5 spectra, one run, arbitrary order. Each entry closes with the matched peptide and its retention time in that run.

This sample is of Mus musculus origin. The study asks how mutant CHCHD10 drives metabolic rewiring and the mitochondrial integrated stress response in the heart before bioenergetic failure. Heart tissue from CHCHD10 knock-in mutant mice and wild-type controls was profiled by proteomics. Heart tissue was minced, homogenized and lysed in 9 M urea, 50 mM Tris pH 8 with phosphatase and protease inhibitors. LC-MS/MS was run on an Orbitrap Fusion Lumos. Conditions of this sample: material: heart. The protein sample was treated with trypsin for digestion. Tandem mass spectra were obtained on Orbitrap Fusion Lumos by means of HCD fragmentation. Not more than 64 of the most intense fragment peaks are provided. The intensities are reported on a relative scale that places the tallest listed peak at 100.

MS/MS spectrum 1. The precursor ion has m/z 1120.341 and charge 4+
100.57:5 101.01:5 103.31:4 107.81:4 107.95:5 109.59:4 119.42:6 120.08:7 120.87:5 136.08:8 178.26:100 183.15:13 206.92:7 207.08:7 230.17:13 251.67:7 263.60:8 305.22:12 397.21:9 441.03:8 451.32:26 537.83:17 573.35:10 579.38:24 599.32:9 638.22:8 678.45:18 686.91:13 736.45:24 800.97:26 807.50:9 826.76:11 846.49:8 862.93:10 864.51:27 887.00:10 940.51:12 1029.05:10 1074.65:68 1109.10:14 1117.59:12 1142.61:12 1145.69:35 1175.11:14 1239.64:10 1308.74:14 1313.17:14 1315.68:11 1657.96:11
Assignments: {"1074.65": "y7", "1145.69": "y8", "864.51": "y5", "800.97": "b8++", "451.32": "y1", "579.38": "y2", "736.45": "b7++", "678.45": "y3", "537.83": "y7++", "1308.74": "y9", "686.91": "b6++", "1117.59": "b14++", "305.22": "intact tag", "940.51": "b5", "1657.96": "b9", "573.35": "y8++", "887.00": "b10++", "397.21": "internal PIGE", "599.32": "b2", "807.50": "y4", "136.08": "immonium Y", "120.08": "immonium F"}
Putative peptide: (+304.21)-M(+15.99)FILDK(+304.21)VEGDTC(+57.02)SLNEFSITGSTYAPIGEVQK(+304.21) (near certain, 99%)
RT (min): 104.1

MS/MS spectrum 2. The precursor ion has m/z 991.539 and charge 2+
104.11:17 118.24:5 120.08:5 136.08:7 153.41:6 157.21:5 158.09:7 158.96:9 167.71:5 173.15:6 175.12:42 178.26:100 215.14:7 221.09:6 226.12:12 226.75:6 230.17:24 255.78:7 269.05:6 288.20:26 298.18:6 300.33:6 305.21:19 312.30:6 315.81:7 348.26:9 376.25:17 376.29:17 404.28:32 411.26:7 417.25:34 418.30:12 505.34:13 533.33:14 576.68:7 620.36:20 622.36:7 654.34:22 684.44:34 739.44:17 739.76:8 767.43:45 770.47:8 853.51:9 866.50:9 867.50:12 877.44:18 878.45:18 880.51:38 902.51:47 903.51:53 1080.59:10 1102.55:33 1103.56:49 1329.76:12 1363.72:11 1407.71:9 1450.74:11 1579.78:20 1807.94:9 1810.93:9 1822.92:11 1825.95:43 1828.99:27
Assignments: {"767.43": "b4", "175.12": "y1", "880.51": "b5", "417.25": "y3", "1102.55": "y9", "404.28": "b1", "288.20": "y2", "620.36": "b3", "305.21": "intact tag", "878.45": "y7 isotope", "877.44": "y7", "376.29": "a1", "533.33": "b2", "505.34": "a2", "1807.94": "b13", "158.09": "y1-NH3", "120.08": "immonium F"}
Putative peptide: (+304.21)-VESFLPQPFTDEIR (very likely, 90%)
RT (min): 95.0

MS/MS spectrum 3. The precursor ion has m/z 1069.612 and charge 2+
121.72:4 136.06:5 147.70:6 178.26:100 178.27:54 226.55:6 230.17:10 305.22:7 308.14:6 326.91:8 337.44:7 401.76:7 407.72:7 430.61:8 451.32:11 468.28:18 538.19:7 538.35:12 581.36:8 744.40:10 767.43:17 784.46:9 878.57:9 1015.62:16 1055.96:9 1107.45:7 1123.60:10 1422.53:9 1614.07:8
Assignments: {"468.28": "b1", "767.43": "b4", "1015.62": "y6", "538.35": "y2", "451.32": "y1", "1123.60": "b7", "744.40": "b10++", "878.57": "y5", "581.36": "b2", "305.22": "intact tag"}
Putative peptide: (+304.21)-YIADQLDHLNISK(+304.21) (near certain, 99%)
RT (min): 72.9

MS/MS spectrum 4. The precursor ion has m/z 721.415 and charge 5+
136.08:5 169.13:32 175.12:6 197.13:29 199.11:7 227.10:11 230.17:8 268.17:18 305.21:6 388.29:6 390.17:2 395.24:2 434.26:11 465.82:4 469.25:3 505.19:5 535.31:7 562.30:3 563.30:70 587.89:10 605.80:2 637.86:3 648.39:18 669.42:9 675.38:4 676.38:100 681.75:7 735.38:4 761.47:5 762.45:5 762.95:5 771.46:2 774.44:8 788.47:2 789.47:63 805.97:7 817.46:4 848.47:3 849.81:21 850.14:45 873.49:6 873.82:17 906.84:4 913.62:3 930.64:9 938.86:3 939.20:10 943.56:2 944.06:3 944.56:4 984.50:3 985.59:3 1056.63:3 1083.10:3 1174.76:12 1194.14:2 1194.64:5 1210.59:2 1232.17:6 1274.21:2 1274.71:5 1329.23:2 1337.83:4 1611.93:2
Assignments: {"676.38": "b3", "563.30": "b2", "789.47": "b4", "850.14": "y16+++ isotope", "169.13": "internal PV-CO", "197.13": "internal PV", "849.81": "y16+++", "648.39": "a3", "268.17": "internal PVA", "873.82": "y17+++ isotope", "1174.76": "y7", "227.10": "internal PE", "434.26": "b1", "939.20": "y19+++ isotope", "587.89": "y7++", "669.42": "y8++", "930.64": "y5", "774.44": "y14+++", "805.97": "y11++", "199.11": "internal PE-CO", "535.31": "a2", "681.75": "y12+++", "873.49": "y17+++", "305.21": "intact tag", "175.12": "y1", "762.95": "y10++ isotope", "761.47": "a4", "762.45": "y10++", "1274.71": "y16++ isotope", "505.19": "internal PEYD", "136.08": "immonium Y", "465.82": "y5++", "817.46": "y15+++", "1337.83": "y8", "938.86": "y19+++", "985.59": "b6", "1056.63": "b7", "913.62": "y5-NH3", "771.46": "b4-H2O", "390.17": "internal PEY", "1274.21": "y16++"}
Putative peptide: (+304.21)-EEIIPVAPEYDK(+304.21)SGEYPFPLIK(+304.21)R (near certain, 99%)
RT (min): 85.6

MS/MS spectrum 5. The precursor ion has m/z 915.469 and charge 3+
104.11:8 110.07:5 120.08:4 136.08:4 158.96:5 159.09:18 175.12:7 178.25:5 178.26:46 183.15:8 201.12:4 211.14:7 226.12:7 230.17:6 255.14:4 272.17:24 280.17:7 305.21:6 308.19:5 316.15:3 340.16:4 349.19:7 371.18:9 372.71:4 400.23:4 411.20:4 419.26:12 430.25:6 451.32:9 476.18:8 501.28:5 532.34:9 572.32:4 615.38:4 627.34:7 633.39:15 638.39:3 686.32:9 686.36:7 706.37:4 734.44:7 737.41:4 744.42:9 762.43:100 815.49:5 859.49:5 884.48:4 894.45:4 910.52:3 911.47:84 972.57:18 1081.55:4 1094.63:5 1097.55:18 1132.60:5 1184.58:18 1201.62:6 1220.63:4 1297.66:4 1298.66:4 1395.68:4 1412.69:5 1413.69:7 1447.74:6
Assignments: {"762.43": "b4", "911.47": "y8", "272.17": "y2", "972.57": "b6", "1097.55": "y9", "1184.58": "y10", "159.09": "immonium W", "633.39": "b3", "419.26": "b1", "686.32": "internal PLC(+57.02)SLD", "532.34": "b2", "744.42": "b4-H2O", "371.18": "internal PLC(+57.02)", "183.15": "internal PL-CO", "476.18": "internal C(+57.02)SLD", "686.36": "y6", "175.12": "y1", "1413.69": "y12 isotope", "226.12": "internal PQ", "734.44": "a4", "211.14": "internal PL", "305.21": "intact tag", "1447.74": "b10", "1201.62": "b8-H2O", "501.28": "y4", "1132.60": "b7", "859.49": "b5", "1412.69": "y12", "340.16": "internal PQN", "615.38": "b3-H2O", "201.12": "internal SL", "894.45": "y8-NH3", "572.32": "y5", "1298.66": "y11 isotope", "411.20": "internal PQNA", "1297.66": "y11", "400.23": "y3", "255.14": "y2-NH3", "316.15": "internal SLD"}
Putative peptide: (+304.21)-NITEPLC(+57.02)SLDISWPQNATQPR (near certain, 99%)
RT (min): 90.5